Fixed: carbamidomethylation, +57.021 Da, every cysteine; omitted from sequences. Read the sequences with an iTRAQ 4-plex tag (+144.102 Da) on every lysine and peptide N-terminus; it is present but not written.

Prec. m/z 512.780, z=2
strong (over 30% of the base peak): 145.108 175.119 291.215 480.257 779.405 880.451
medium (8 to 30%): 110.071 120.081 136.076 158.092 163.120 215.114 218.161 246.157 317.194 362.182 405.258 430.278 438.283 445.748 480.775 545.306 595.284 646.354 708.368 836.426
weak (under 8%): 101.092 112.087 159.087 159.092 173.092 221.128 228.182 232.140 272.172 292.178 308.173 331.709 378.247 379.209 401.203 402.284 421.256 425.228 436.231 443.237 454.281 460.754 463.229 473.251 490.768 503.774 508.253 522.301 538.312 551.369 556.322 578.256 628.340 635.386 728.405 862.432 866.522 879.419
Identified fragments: 175.119 = y1+, 232.140 = y2+, 379.209 = y3+, 480.257 = y4+, 595.284 = y5+, 708.368 = y6+, 779.405 = y7+, 246.157 = b1+, 317.194 = b2+, 430.278 = b3+, 545.306 = b4+, 646.354 = b5+, 158.092 = y1-NH3+, 215.114 = y2-NH3+, 362.182 = y3-NH3+, 463.229 = y4-NH3+, 578.256 = y5-NH3+, 628.340 = b5-H2O+, 218.161 = a1+, 402.284 = a3+, 503.774 = p-H2O++, 401.203 = int ALDT, 112.087 = imm(R-NH3), 120.081 = imm(F), 145.108 = whole tag
Assignment: TALDTFGR (very strong, 99%)
Mods: only the fixed ones | Chemical formula: C42[13C]3H73N12[15N]O14 | Calculated monoisotopic mass: 1023.5471 Da | Explained intensity: 51% | Bonds covered: 7 of 7 | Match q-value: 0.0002 | Observed mass: 1023.545 Da

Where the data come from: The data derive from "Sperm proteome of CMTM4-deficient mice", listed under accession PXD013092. The sample comes from Mus musculus. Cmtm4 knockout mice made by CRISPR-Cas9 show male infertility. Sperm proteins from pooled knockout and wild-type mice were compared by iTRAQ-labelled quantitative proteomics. Sample conditions: material: sperm; itraq mix: Cmtm4 knockout and wild type. Enzymatic digestion was performed using trypsin. What were the spectra measured on? Q Exactive.